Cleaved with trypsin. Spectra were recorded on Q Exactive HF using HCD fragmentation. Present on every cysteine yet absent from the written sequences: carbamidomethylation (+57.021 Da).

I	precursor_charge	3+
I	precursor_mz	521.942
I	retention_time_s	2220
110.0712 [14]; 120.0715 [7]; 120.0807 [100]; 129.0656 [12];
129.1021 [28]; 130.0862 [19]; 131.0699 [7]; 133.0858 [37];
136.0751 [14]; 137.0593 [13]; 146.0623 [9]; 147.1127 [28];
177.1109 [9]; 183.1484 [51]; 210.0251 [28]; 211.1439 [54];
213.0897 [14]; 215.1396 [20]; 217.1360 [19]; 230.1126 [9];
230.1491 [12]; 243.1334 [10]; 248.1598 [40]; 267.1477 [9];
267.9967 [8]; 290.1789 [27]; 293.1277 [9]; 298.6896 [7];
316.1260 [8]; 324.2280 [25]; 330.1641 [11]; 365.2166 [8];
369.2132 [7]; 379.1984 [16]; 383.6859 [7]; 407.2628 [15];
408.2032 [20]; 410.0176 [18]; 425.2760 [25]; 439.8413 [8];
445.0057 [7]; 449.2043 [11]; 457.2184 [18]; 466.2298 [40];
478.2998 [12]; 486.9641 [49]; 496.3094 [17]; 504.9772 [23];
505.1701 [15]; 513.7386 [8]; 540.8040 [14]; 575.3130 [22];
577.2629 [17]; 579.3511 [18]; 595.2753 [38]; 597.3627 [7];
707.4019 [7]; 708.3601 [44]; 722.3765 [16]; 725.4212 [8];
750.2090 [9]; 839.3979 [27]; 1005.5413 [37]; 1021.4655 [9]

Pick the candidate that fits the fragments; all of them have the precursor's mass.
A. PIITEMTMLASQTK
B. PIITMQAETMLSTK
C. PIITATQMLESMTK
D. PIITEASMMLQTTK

Chosen: C (PIITATQMLESMTK).

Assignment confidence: confident
Peak identities: 147.1127 (y1), 248.1598 (y2), 379.1984 (y3), 466.2298 (y4), 595.2753 (y5), 708.3601 (y6), 839.3979 (y7), 211.1439 (b2), 324.2280 (b3), 425.2760 (b4), 496.3094 (b5), 597.3627 (b6), 725.4212 (b7), 129.1021 (y1-H2O), 130.0862 (y1-NH3), 230.1491 (y2-H2O), 449.2043 (y4-NH3), 577.2629 (y5-H2O), 407.2628 (b4-H2O), 478.2998 (b5-H2O), 579.3511 (b6-H2O), 707.4019 (b7-H2O), 183.1484 (a2), 215.1396 (internal IT), 230.1126 (internal TQ), 243.1334 (internal LE), 330.1641 (internal LES)